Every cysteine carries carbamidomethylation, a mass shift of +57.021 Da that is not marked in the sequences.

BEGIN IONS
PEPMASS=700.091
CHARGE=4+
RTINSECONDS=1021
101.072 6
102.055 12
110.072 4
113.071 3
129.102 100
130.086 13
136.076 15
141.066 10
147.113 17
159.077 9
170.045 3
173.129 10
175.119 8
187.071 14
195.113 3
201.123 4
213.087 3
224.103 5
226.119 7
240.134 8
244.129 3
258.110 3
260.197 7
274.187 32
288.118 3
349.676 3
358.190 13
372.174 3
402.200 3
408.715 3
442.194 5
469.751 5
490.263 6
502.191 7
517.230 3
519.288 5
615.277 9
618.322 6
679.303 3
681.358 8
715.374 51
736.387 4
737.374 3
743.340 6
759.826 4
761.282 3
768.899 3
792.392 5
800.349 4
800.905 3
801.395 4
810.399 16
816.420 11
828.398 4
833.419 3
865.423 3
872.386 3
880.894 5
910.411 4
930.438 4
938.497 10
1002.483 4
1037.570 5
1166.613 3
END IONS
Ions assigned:
147.113 y1
260.197 y2
681.358 y6
810.399 y7
938.497 y8
469.751 y8^2
1037.570 y9
519.288 y9^2
1166.613 y10
768.899 y14^2
833.419 y15^2
828.398 y22^3
187.071 b2
402.200 b4
517.230 b5
759.826 b14^2
880.894 b16^2
930.438 b17^2
129.102 y1-H2O
130.086 y1-NH3
792.392 y7-H2O
872.386 b16-NH3^2
159.077 a2
258.110 internal-GEA
102.055 Imm-E
136.076 Imm-Y
Peptide: GEKSDEDKDKEGEALEVKENSGYLK
ID confidence: firm, 99%
Other possibilities: n/a
Formula: C117H189N31O48
Calculated mass: 2796.3301 Da
Explained intensity: 51%
Protein: Mitochondrial import receptor subunit TOM70 (TOMM70, O94826)
Observed mass: 2796.335 Da

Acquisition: The sample was taken from Homo sapiens. Breast tumor biopsy proteomes were interpreted against reference proteome profiles of primary mammary fibroblasts (quiescent, TGFβ- or IL-1β-treated) and of a breast carcinoma cell line. This dataset holds the reference profile of untreated ZR-75-1 breast cancer cells, cytoplasmic fraction, analysed by label-free shotgun proteomics. Sample details: strain: ZR-75-1; material: cultured breast cancer cells; health: breast carcinoma cell line; method: label-free LC-MS/MS, Q Exactive. Digestion was done with trypsin. Spectra were acquired by HCD fragmentation.